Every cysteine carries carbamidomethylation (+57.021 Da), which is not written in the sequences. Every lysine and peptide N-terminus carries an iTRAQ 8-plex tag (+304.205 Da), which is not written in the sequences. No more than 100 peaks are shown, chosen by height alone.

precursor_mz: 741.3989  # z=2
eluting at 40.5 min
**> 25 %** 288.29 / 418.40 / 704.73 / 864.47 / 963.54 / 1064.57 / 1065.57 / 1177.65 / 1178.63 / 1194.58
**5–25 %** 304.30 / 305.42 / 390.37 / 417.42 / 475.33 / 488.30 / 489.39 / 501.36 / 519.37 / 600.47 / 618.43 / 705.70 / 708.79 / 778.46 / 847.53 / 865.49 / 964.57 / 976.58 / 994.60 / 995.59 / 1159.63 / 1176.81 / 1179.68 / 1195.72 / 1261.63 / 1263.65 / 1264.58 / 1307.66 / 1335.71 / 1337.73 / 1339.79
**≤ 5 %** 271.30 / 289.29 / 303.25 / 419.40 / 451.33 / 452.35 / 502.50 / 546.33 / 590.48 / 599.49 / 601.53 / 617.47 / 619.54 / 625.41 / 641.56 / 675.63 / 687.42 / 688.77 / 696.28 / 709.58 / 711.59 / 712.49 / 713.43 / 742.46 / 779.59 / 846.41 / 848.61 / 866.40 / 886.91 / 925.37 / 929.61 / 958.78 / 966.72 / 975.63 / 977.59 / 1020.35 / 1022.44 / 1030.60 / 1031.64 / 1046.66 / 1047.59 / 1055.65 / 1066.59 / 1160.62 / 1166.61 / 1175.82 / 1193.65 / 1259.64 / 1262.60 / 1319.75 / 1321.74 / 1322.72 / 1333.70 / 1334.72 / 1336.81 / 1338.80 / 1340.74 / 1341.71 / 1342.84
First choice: LTVCSEAELR (firm, 99%)
Elemental formula: C55[13C]7H108N17[15N]O21S; Monoisotopic mass: 1480.7862 Da; Mass error: -2.0 ppm; Explained intensity: 48%; Bond coverage: 9 of 9
Fragment assignments:
y9: 1064.57
b1: 418.40
y7: 864.47
y8: 963.54
b8: 1194.58
y2: 288.29
y4: 488.30
b2-H2O: 501.36
b8 M+1: 1195.72
b6: 994.60
y8 M+1: 964.57
b3: 618.43
b3-H2O: 600.47
a1: 390.37
b5-H2O: 847.53
b2: 519.37
b4: 778.46
b6 M+1: 995.59
y3: 417.42
b9: 1307.66
y4 M+1: 489.39
b6-H2O: 976.58
y6-NH3: 687.42
y5: 617.47
y7-H2O: 846.41
a3: 590.48
b1 M+1: 419.40
b5-H2O M+1: 848.61
b2-H2O M+1: 502.50
b6-H2O M+1: 977.59
b3-H2O M+1: 601.53
b3 M+1: 619.54
b4 M+1: 779.59
y2-NH3: 271.30

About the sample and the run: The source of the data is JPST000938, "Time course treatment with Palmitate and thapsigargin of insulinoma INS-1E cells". The sample was taken from Rattus rattus. Recorded for this sample: material: INS-1E insulinoma cells; strain: INS-1E. Proteolysis was carried out with trypsin. The fragmentation method was CID, and the measurements were made on LTQ Orbitrap Velos. Fragment m/z values are accurate only to about 0.5.